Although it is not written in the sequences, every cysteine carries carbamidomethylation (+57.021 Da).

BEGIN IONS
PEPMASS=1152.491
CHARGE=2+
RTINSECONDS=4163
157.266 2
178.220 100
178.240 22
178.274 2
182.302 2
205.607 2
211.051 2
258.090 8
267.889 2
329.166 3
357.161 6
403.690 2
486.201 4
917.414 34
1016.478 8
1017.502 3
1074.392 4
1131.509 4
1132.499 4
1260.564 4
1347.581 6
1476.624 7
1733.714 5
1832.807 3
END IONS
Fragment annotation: 357.16 [int. VPC] | 486.20 [int. PCVE] | 917.41 [y(7)] | 1016.48 [y(8)] | 1131.51 [y(9)] | 1260.56 [y(10)] | 1347.58 [y(11)] | 1476.62 [y(12)] | 1733.71 [y(14)] | 1832.81 [y(15)]
First choice: DVPCVEQESEDVPCVEQER
Match probability: 90%
Theoretical neutral mass: 2302.9682 Da | Intensity explained: 34% | Bond coverage: 8 of 18

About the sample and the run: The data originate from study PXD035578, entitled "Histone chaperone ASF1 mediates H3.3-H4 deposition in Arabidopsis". This one is from Arabidopsis thaliana. The protein sample was treated with trypsin for digestion. Fragmentation used: HCD.